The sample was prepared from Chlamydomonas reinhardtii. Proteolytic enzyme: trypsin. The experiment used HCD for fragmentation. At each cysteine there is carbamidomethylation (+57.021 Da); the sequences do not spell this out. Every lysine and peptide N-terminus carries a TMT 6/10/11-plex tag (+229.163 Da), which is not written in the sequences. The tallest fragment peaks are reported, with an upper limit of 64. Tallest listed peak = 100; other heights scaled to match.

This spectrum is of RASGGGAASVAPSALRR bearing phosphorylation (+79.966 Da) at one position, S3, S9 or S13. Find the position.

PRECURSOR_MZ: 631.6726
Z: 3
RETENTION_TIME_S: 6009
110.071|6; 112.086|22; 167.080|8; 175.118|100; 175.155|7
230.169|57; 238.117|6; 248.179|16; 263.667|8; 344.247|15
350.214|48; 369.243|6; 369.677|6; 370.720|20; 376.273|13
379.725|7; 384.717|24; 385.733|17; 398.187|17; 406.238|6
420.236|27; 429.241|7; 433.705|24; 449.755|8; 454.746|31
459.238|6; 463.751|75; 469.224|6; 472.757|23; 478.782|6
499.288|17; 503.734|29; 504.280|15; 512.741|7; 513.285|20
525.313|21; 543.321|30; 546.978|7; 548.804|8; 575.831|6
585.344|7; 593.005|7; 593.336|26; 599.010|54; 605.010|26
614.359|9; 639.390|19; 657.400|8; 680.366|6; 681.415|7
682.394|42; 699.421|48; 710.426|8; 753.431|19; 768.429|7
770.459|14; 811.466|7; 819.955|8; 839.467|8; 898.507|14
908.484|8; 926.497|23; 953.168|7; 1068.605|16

The modification lies on S3, hence RAS[+79.9663]GGGAASVAPSALRR. Fits S3, not S9: b6²⁺ at 398.187, b7²⁺ at 433.705 and b8²⁺ at 469.224. For y6²⁺ at 350.214, b7²⁺ at 433.705 and y6 at 699.421, S3 gives a match and placement on S13 gives none.

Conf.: confident
What each peak is:
112.086 → R-NH3 immonium
175.118 → y1
230.169 → whole tag
263.667 → b3-H3PO4²⁺
350.214 → y6²⁺
369.677 → b5²⁺
384.717 → b7-H3PO4²⁺
385.733 → y7²⁺
398.187 → b6²⁺
420.236 → b8-H3PO4²⁺
433.705 → b7²⁺
463.751 → b9-H3PO4²⁺
469.224 → b8²⁺
478.782 → y9²⁺
503.734 → b9-H2O²⁺
512.741 → b9²⁺
513.285 → b10-H3PO4²⁺
525.313 → internal PSALR
548.804 → b11-H3PO4²⁺
585.344 → y5-NH3
599.010 → parent-H3PO4³⁺
681.415 → y6-H2O
682.394 → y6-NH3
699.421 → y6
753.431 → y7-NH3
768.429 → b7-H3PO4
770.459 → y7
839.467 → b8-H3PO4
926.497 → b9-H3PO4